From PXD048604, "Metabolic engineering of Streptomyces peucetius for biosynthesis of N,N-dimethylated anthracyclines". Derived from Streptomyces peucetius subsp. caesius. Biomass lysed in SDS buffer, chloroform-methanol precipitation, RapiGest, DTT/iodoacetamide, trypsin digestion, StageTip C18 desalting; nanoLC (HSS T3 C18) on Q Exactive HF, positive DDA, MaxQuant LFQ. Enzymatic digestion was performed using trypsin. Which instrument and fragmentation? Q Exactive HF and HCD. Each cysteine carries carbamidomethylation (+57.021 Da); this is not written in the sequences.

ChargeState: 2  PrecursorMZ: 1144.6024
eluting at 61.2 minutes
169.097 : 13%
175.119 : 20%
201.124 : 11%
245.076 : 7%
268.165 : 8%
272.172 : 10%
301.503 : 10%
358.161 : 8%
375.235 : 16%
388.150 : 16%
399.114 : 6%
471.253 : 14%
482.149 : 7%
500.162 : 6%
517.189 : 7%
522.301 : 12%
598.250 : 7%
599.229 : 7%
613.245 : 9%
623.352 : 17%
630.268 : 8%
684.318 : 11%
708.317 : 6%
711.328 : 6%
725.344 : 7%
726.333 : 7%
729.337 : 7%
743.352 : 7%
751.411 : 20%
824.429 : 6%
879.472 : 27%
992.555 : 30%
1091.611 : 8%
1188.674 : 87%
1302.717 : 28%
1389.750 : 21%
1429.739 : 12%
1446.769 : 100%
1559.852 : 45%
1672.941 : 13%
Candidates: {"VTGNDELLGSNPVLQQTFSIR": "99%"}
Calculated monoisotopic mass: 2287.1808 Da
Intensity explained: 79%
Bond coverage: 15 of 20
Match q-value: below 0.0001
Measured neutral mass: 2287.190 Da
Residues whose order the peaks leave open: V1-T2, G3-E6, S19-I20
Ions assigned: 175.119 [y1]; 201.124 [b2]; 245.076 [int(DE)]; 358.161 [int(DEL)]; 375.235 [y3]; 388.150 [int(TGND)]; 522.301 [y4]; 598.250 [b6-H2O]; 599.229 [b6-NH3]; 623.352 [y5]; 711.328 [b7-H2O]; 729.337 [b7]; 751.411 [y6]; 879.472 [y7]; 992.555 [y8]; 1091.611 [y9]; 1188.674 [y10]; 1302.717 [y11]; 1389.750 [y12]; 1429.739 [y13-NH3]; 1446.769 [y13]; 1559.852 [y14]; 1672.941 [y15]